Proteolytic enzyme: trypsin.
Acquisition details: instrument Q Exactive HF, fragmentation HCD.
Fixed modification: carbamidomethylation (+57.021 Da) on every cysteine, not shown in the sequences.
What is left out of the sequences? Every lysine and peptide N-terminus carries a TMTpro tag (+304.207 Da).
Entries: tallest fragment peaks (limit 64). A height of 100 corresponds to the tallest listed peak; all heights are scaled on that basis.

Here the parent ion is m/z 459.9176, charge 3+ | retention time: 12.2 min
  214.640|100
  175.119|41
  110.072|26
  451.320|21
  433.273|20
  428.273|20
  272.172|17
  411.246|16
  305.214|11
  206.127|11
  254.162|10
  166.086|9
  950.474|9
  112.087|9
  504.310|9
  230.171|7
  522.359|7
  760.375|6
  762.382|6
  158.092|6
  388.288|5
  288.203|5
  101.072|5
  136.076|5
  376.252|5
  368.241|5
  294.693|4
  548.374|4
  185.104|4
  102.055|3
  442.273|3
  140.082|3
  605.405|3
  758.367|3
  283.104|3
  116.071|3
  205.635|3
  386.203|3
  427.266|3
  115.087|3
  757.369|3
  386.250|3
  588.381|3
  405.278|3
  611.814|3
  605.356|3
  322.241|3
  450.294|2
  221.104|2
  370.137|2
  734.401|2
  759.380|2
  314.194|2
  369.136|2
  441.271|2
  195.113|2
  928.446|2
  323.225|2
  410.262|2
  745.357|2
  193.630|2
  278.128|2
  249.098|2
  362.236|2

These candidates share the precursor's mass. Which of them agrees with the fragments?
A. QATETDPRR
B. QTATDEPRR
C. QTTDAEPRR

A, namely QATETDPRR. b and y ions that find a matching peak: 8 for A, 6 for B and 5 for C.

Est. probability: 0.98
Identified fragments: 101.072 imm. Q | 102.055 imm. E | 112.087 imm. R-NH3 | 158.092 y1-NH3 | 175.119 y1 | 206.127 y3-NH3++ | 214.640 y3++ | 254.162 int(PR) | 305.214 tag ion | 314.194 y2-NH3 | 405.278 a1 | 410.262 y3-H2O | 411.246 y3-NH3 | 428.273 y3 | 433.273 b1 | 504.310 b2 | 605.356 b3 | 734.401 b4 | 928.446 y8-NH3 | 950.474 b6